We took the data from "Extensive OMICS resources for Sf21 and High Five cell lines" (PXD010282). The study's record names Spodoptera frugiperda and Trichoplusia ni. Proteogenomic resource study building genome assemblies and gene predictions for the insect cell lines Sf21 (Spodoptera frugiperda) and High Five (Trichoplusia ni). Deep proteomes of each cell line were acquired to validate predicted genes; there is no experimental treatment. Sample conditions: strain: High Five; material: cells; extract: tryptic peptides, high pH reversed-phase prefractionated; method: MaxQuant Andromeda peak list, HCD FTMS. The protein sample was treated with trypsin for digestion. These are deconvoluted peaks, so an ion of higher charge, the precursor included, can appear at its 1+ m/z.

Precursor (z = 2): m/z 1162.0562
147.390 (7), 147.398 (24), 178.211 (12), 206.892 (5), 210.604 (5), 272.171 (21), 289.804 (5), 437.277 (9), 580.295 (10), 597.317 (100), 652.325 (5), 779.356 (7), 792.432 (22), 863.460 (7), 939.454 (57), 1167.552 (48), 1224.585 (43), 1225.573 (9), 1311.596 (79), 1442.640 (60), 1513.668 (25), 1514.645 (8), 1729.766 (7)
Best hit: [-17.0265]-QVLLGTNTAMSGPMPNMPPMPR
Reliability: strong, 90%
Alternative assignments: none in contention
Precursor mass error: -0.6 ppm | Matched intensity: 84% | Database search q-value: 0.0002 | Stretches of unproven order: Q1-L4, G5-T8, P13-M14, P15-M17, P18-M20, P21-R22
Interpreted peaks: y2 at 272.171, b4 at 437.277, y5-NH3 at 580.295, y5 at 597.317, b8-H2O at 792.432, b9-H2O at 863.460, y8 at 939.454, y10 at 1167.552, y11 at 1224.585, y12 at 1311.596, y13 at 1442.640, y14 at 1513.668